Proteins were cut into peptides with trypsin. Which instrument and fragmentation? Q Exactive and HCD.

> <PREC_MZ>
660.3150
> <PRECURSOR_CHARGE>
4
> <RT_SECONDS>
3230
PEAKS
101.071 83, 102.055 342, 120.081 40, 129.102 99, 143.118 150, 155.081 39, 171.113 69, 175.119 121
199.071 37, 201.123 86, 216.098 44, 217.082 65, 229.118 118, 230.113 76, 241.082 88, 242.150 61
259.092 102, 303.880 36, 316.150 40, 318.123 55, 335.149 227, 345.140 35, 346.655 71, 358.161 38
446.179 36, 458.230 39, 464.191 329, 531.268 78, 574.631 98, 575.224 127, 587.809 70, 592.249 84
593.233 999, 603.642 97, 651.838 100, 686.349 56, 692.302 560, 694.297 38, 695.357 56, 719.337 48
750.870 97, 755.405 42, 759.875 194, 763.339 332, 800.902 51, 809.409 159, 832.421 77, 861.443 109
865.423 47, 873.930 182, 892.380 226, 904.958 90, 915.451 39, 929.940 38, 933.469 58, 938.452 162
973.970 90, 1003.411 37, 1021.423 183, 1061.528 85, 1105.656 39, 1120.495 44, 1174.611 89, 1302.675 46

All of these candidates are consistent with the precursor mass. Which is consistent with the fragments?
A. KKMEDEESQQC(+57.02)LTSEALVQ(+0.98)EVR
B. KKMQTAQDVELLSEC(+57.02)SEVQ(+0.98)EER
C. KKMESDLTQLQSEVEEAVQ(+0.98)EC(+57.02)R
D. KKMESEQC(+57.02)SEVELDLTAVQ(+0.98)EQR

The peptide is KKMESDLTQLQSEVEEAVQ(+0.98)EC(+57.02)R (C). Ion matches (b and y): 2 for A, 2 for B, 26 for C and 6 for D.

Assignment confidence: near certain, 98%
Interpreted peaks:
| m/z | ion |
|---|---|
| 101.071 | imm Q |
| 102.055 | imm E |
| 129.102 | b(2)(2+) |
| 143.118 | internal AV-CO |
| 171.113 | internal AV |
| 175.119 | y(1) |
| 199.071 | internal ES-H2O |
| 201.123 | internal DL-CO |
| 216.098 | internal QS |
| 217.082 | internal ES |
| 229.118 | internal DL |
| 230.113 | internal TQ |
| 241.082 | internal EE-H2O |
| 242.150 | internal QL |
| 259.092 | internal EE |
| 316.150 | internal SDL |
| 318.123 | y(2)-NH3 |
| 335.149 | y(2) |
| 345.140 | internal QSE |
| 346.655 | y(5)(2+) |
| 358.161 | internal EVE |
| 446.179 | y(3)-H2O |
| 458.230 | b(8)-H2O(2+) |
| 464.191 | y(3) |
| 531.268 | b(9)(2+) |
| 575.224 | y(4)-H2O |
| 587.809 | b(10)(2+) |
| 593.233 | y(4) |
| 651.838 | b(11)(2+) |
| 686.349 | b(12)-H2O(2+) |
| 692.302 | y(5) |
| 695.357 | b(12)(2+) |
| 719.337 | b(6) |
| 750.870 | b(13)-H2O(2+) |
| 759.875 | b(13)(2+) |
| 763.339 | y(6) |
| 800.902 | b(14)-NH3(2+) |
| 809.409 | b(14)(2+) |
| 832.421 | b(7) |
| 865.423 | b(15)-NH3(2+) |
| 873.930 | b(15)(2+) |
| 892.380 | y(7) |
| 915.451 | b(8)-H2O |
| 929.940 | b(16)-NH3(2+) |
| 933.469 | b(8) |
| 938.452 | b(16)(2+) |
| 973.970 | b(17)(2+) |
| 1003.411 | y(8)-H2O |
| 1021.423 | y(8) |
| 1061.528 | b(9) |
| 1120.495 | y(9) |
| 1174.611 | b(10) |
| 1302.675 | b(11) |